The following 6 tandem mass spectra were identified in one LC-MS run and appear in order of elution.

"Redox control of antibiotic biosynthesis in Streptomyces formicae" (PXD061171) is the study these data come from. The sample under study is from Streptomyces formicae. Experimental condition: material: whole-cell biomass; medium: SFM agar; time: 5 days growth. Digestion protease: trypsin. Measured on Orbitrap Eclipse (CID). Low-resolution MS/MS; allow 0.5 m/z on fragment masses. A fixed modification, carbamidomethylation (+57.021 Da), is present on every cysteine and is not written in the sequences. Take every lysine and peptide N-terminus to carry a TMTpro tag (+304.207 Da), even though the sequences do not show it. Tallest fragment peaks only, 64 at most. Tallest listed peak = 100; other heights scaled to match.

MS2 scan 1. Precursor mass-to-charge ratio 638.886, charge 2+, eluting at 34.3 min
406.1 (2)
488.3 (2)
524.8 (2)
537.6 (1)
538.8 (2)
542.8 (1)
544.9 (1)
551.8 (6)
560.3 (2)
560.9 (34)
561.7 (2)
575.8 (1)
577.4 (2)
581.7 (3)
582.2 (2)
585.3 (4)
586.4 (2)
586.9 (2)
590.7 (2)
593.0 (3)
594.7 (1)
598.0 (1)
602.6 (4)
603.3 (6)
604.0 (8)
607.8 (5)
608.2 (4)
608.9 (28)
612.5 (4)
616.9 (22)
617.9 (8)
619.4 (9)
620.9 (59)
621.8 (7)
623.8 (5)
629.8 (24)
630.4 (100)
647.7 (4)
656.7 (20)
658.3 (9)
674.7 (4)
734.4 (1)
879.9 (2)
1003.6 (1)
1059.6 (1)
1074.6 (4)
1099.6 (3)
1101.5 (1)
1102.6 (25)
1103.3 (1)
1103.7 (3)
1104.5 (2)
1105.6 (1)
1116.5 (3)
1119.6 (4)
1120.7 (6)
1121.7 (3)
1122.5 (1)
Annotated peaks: 658.3 -> y6, 619.4 -> b3 +TGR, 1102.6 -> b8, 1074.6 -> a8, 629.8 -> precursor-H2O^2
Ranking:
  TGRPTSVVR, 95%
Chemical formula: C48[13C]7H98N16[15N]2O16 | Cleavages seen: 2 of 8 | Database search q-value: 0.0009 | Residues the ladder does not order: T1-R3, P4-V8

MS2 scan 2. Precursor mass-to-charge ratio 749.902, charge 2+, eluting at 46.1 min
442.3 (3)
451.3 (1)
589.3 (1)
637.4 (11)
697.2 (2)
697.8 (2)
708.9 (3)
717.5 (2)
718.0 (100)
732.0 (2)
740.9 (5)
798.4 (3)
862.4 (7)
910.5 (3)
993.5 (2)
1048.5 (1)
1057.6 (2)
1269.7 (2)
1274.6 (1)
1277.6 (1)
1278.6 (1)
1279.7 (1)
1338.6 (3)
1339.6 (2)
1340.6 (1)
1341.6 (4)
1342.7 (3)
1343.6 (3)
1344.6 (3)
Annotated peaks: 451.3 -> y1 +K, 637.4 -> y2 +W, 910.5 -> y5 +GTD, 1057.6 -> y6 +M[Oxidation], 442.3 -> b1 +H, 589.3 -> b2 +M[Oxidation], 862.4 -> b5 +GTD, 1048.5 -> b6 +W, 740.9 -> precursor-H2O^2
Ranking:
  HM[Oxidation]GTDWK, 90%
Chemical formula: C54[13C]14H105N13[15N]4O18S | Cleavages seen: 4 of 6 | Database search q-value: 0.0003 | Residues the ladder does not order: G3-D5

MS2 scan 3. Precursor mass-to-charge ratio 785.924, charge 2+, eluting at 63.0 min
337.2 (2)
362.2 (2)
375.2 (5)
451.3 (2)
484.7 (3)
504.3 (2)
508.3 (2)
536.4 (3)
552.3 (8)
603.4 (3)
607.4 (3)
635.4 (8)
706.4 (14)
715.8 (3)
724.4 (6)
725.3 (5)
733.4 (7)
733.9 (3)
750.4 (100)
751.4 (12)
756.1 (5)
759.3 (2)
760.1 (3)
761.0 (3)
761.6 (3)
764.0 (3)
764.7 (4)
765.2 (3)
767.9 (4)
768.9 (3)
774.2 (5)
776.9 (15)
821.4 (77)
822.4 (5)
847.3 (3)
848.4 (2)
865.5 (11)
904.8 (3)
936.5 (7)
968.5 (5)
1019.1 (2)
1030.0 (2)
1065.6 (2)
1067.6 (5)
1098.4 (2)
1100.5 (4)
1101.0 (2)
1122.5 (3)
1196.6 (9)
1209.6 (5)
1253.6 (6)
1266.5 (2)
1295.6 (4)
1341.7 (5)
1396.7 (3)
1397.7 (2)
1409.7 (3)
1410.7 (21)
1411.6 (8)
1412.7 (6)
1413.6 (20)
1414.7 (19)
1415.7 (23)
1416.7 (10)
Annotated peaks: 375.2 -> y3 +VTR, 504.3 -> y4 +E, 603.4 -> y5 +V, 750.4 -> y6 +F, 865.5 -> y7 +D, 936.5 -> y8 +A, 1122.5 -> y10 +SV, 1209.6 -> y11 +S, 362.2 -> b1 +G, 536.4 -> b3 +SS, 635.4 -> b4 +V, 706.4 -> b5 +A, 821.4 -> b6 +D, 968.5 -> b7 +F, 1067.6 -> b8 +V, 1196.6 -> b9 +E, 1295.6 -> b10 +V, 1396.7 -> b11 +T, 733.4 -> y6-NH3, 847.3 -> y7-H2O, 508.3 -> a3, 607.4 -> a4, 776.9 -> precursor-H2O^2, 751.4 -> y6 M+1, 822.4 -> b6 M+1, 1397.7 -> b11 M+1
Ranking:
  GSSVADFVEVTR, 99%
Chemical formula: C62[13C]7H112N16[15N]2O23 | Cleavages seen: 11 of 11 | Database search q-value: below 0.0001 | Residues the ladder does not order: none

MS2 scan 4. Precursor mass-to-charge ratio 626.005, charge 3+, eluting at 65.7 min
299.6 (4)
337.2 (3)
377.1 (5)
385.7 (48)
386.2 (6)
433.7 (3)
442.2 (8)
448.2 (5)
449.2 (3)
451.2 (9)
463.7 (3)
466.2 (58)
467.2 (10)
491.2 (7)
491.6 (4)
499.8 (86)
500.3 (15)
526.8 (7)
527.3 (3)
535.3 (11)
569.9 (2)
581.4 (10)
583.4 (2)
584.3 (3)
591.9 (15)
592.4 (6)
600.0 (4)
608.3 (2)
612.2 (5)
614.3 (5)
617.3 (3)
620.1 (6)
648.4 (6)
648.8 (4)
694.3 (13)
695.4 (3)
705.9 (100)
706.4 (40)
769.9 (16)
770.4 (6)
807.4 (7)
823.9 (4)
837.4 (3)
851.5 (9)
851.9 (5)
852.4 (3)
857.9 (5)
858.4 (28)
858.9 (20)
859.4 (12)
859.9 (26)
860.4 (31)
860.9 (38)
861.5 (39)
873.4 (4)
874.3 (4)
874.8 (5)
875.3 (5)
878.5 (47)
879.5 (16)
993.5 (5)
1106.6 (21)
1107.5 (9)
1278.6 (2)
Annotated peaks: 466.2 -> y3 +QYR, 694.3 -> y5 +LD, 807.4 -> y6 +I, 878.5 -> y7 +A, 993.5 -> y8 +D, 1106.6 -> y9 +I, 1278.6 -> y11 +GD, 442.2 -> b1 +H, 770.4 -> b4 +RGD, 385.7 -> b4^2, 499.8 -> b6^2 +ID, 535.3 -> b7^2 +A, 591.9 -> b8^2 +I, 648.4 -> b9^2 +L, 705.9 -> b10^2 +D, 769.9 -> b11^2 +Q, 851.5 -> b12^2 +Y, 581.4 -> y4 or b2-NH3, 467.2 -> y3 M+1, 695.4 -> y5 M+1, 879.5 -> y7 M+1, 1107.5 -> y9 M+1
Ranking:
  HRGDIDAILDQYR, 99%
Chemical formula: C75[13C]7H131N23[15N]2O25 | Cleavages seen: 11 of 12 | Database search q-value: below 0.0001 | Residues the ladder does not order: G3-D4

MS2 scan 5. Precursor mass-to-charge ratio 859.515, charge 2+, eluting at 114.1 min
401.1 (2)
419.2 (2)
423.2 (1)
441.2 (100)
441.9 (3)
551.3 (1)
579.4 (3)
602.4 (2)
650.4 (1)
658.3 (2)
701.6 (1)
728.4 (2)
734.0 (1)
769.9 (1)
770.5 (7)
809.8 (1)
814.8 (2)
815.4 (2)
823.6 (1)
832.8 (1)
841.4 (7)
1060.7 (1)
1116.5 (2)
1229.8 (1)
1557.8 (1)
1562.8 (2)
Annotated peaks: 1060.7 -> b7, 815.4 -> b5-NH3
Ranking:
  ALLVMLDLVAAER, 90%
Chemical formula: C71[13C]7H137N17[15N]2O21S | Cleavages seen: 1 of 12 | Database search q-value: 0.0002 | Residues the ladder does not order: A1-D7, L8-R13

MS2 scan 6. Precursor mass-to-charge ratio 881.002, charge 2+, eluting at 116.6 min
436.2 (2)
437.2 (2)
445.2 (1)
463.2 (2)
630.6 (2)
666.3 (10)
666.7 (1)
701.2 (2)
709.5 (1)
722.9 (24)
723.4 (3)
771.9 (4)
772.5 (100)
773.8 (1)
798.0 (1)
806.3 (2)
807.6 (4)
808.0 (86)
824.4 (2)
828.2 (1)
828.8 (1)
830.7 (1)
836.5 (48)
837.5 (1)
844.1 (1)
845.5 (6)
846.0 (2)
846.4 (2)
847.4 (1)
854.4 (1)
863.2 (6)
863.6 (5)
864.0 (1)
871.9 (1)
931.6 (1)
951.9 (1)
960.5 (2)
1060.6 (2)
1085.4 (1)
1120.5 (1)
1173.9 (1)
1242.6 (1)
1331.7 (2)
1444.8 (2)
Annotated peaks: 1444.8 -> b11, 722.9 -> b11^2
Ranking:
  VTEILAEAEALVAGA, 90%
Chemical formula: C72[13C]7H134N16[15N]2O26 | Cleavages seen: 1 of 14 | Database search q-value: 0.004 | Residues the ladder does not order: V1-L11, V12-A15